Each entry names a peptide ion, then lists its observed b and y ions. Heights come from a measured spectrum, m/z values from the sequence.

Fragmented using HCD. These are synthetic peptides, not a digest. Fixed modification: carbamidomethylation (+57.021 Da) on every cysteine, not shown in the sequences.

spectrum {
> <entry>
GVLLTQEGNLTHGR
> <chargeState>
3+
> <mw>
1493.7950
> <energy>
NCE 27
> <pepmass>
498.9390
(157.10 : 14) b2
(232.14 : 7) y2
(270.18 : 28) b3
(369.20 : 9) y3
(377.70 : 4) y7 2+
(383.27 : 3) b4
(442.22 : 7) y8 2+
(470.25 : 11) y4
(506.25 : 15) y9 2+
(556.78 : 100) y10 2+
(583.33 : 4) y5
(613.32 : 52) y11 2+
(660.85 : 9) b13 2+
(669.86 : 39) y12 2+
(697.37 : 2) y6
(754.40 : 13) y7
(883.44 : 16) y8
(1011.50 : 3) y9
(1112.54 : 3) y10
}

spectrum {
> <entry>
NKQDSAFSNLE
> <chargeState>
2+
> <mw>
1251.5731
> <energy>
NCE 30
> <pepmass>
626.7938
(148.06 : 49) y1
(243.15 : 25) b2
(261.14 : 80) y2
(371.20 : 12) b3
(375.19 : 10) y3
(396.19 : 15) b7 2+
(439.70 : 15) b8 2+
(462.22 : 12) y4
(486.23 : 19) b4
(496.73 : 15) b9 2+
(553.27 : 31) b10 2+
(644.30 : 58) b6
(791.37 : 30) b7
(878.40 : 26) b8
(992.44 : 100) b9
(1105.53 : 11) b10
}

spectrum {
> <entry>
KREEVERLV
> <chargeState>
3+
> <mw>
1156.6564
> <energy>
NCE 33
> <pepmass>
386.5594
(118.09 : 13) y1
(231.17 : 4) y2
(272.15 : 4) b4 2+
(285.20 : 2) b2
(321.68 : 1) b5 2+
(386.20 : 15) b6 2+
(387.27 : 29) y3
(414.25 : 2) b3
(464.25 : 7) b7 2+
(515.29 : 51) y8 2+
(516.31 : 100) y4
(520.80 : 4) b8 2+
(543.29 : 6) b4
(615.38 : 24) y5
(744.43 : 3) y6
(771.40 : 2) b6
(873.47 : 3) y7
}

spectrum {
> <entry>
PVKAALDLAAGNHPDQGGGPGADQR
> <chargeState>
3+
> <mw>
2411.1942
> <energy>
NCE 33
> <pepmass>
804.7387
(175.12 : 9) y1
(197.13 : 18) b2
(303.18 : 100) y2
(325.22 : 11) b3
(396.26 : 18) b4
(418.20 : 3) y3
(467.30 : 8) b5
(577.76 : 8) y12 2+
(580.38 : 4) b6
(629.85 : 2) b13 2+
(643.32 : 8) y6
(646.29 : 6) y13 2+
(695.41 : 4) b7
(700.34 : 6) y7
(703.31 : 3) y14 2+
(731.82 : 7) y15 2+
(757.36 : 8) y8
(767.34 : 7) y16 2+
(802.86 : 8) y17 2+
(808.49 : 3) b8
(814.38 : 17) y9
(859.40 : 14) y18 2+
(916.92 : 12) y19 2+
(942.44 : 24) y10
(950.57 : 2) b10
(973.46 : 12) y20 2+
(1008.98 : 14) y21 2+
(1044.50 : 18) y22 2+
(1055.52 : 2) b23 2+
(1057.47 : 7) y11
(1108.54 : 7) y23 2+
(1121.63 : 2) b12
(1154.52 : 70) y12
(1258.69 : 3) b13
(1291.58 : 7) y13
(1405.62 : 2) y14
(1462.64 : 5) y15
(1533.68 : 5) y16
(1604.72 : 3) y17
}